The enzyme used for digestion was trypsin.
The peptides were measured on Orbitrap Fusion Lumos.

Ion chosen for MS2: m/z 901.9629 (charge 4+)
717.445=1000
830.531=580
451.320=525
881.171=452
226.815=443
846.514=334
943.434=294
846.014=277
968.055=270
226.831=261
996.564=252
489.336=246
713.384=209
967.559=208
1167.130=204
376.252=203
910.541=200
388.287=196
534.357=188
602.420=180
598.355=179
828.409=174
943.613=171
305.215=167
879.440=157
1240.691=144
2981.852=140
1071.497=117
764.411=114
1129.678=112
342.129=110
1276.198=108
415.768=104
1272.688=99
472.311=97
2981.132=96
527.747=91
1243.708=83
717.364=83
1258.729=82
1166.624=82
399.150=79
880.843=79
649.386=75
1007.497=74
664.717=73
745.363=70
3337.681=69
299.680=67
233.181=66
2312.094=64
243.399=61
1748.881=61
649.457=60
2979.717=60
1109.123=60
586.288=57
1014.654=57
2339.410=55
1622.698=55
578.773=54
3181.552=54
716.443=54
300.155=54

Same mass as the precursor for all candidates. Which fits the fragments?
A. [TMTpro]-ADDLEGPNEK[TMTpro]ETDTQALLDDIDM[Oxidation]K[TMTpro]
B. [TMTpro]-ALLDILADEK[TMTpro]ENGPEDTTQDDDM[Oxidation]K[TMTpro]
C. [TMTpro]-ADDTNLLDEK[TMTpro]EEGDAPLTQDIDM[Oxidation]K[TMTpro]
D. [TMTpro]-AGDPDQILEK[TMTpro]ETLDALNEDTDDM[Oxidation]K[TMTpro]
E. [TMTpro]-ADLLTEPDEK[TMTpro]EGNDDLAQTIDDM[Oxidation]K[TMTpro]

The answer is B, [TMTpro]-ALLDILADEK[TMTpro]ENGPEDTTQDDDM[Oxidation]K[TMTpro]. Match counts for b and y ions: 5 for A, 21 for B, 5 for C, 6 for D and 7 for E.

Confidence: 99%
Annotation: [(717.445, "b4+"), (830.531, "b5+"), (451.320, "y1+"), (846.514, "b10++ isotope"), (943.434, "y5+"), (846.014, "b10++"), (968.055, "b12++ isotope"), (489.336, "b2+"), (713.384, "y3+"), (967.559, "b12++"), (1167.130, "b16++ isotope"), (376.252, "b1+"), (910.541, "b11++"), (534.357, "y2-CH4SO+"), (602.420, "b3+"), (598.355, "y2+"), (828.409, "y4+"), (943.613, "b6+"), (305.215, "whole tag"), (879.440, "y5-CH4SO+"), (1071.497, "y6+"), (764.411, "y4-CH4SO+"), (1129.678, "b8+"), (342.129, "int(PED)"), (1258.729, "b9+"), (1166.624, "b16++"), (399.150, "int(GPED)"), (649.386, "y3-CH4SO+"), (1007.497, "y6-CH4SO+"), (299.680, "y2++"), (1109.123, "b15++"), (1014.654, "b7+"), (300.155, "int(LAD)")]